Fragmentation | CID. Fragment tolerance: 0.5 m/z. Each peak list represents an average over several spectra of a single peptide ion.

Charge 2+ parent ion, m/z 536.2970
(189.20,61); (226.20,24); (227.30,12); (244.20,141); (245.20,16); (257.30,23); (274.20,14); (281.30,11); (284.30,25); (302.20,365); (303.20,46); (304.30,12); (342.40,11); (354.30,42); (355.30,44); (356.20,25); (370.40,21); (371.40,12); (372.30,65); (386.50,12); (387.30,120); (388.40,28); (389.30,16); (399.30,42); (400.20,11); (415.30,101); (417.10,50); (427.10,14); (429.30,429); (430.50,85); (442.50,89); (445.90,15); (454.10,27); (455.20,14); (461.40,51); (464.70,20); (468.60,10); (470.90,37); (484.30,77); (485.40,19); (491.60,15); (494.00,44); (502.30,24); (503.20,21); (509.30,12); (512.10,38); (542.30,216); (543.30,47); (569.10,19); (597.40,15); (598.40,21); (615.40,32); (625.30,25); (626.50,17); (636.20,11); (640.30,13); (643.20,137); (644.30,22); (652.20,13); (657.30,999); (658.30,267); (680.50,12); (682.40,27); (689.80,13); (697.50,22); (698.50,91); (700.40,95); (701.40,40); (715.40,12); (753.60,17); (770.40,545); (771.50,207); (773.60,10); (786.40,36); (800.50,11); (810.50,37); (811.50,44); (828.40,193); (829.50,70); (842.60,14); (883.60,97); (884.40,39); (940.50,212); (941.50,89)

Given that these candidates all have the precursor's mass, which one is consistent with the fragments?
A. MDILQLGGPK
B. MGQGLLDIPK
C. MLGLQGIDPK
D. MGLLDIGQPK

MGLLDIGQPK, choice D. The counts of b and y ions that match are 5 for A, 9 for B, 10 for C and 16 for D.

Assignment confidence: 0.99
Fragment ions: 657.30 y6, 770.40 y7, 429.30 y4, 302.20 b3, 658.30 y6 isotope, 542.30 y5, 940.50 y9, 771.50 y7 isotope, 828.40 b8, 244.20 y2, 643.20 b6, 387.30 a4, 415.30 b4, 883.60 y8, 700.40 b7, 941.50 y9 isotope, 442.50 y8++, 829.50 b8 isotope, 372.30 y3, 189.20 b2, 543.30 y5 isotope, 811.50 b8-NH3, 355.30 y3-NH3, 354.30 y3-H2O, 701.40 b7 isotope, 884.40 y8 isotope, 810.50 b8-H2O, 470.90 y9++, 615.40 a6, 682.40 b7-H2O, 284.30 b3-H2O, 625.30 b6-H2O, 226.20 y2-H2O, 502.30 a5, 644.30 b6 isotope